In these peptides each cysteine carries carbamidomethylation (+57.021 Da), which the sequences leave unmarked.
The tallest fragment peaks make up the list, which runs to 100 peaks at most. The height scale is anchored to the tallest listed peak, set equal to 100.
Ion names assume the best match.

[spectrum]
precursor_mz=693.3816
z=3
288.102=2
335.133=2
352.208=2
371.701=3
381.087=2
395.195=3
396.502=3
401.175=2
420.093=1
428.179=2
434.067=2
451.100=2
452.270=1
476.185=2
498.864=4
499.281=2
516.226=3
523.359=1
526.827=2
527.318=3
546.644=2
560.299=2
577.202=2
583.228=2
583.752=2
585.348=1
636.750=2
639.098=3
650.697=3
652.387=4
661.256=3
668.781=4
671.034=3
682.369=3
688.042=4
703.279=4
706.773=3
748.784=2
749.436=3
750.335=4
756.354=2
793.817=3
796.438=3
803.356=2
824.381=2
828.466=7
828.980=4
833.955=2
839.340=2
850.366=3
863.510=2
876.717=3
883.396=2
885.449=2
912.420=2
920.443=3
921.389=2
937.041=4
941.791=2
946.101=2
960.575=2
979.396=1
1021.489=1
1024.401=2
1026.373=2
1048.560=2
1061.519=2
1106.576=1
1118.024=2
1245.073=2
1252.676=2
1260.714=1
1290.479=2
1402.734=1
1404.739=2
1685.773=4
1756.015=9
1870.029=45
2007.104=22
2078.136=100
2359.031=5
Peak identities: y6 at 652.387 | y7 +P at 749.436 | y15²⁺ at 828.466 | y17 +DV at 1870.029 | y18 +H at 2007.104 | b5 at 583.228 | b10²⁺ at 560.299 | parent at 2078.136
Best hit: AHDVCLLGPRPLPPSPPVR
Estimated confidence: fairly high, 90%
Elemental formula: C93H152N28O24S | Monoisotopic mass: 2077.1255 Da | Mass error: -1.2 ppm | Share of listed intensity explained: 51% | Bond coverage: 7 of 18 | Organism: Mus musculus | Measured neutral mass: 2077.123 Da | Order taken from the database: D3-V4, L6-R10, P11-L12, P14-R19

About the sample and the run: Organism of origin: Mus musculus. Sample details: material: sperm from caudal epididymis; time: 8 weeks old; multiplexed genotypes: Tmem232 knockout and wild type. Proteins were cut into peptides with trypsin. Instrument | timsTOF Pro. Peaks come from MaxQuant's processed lists, in which most multiply charged fragments are given as 1+.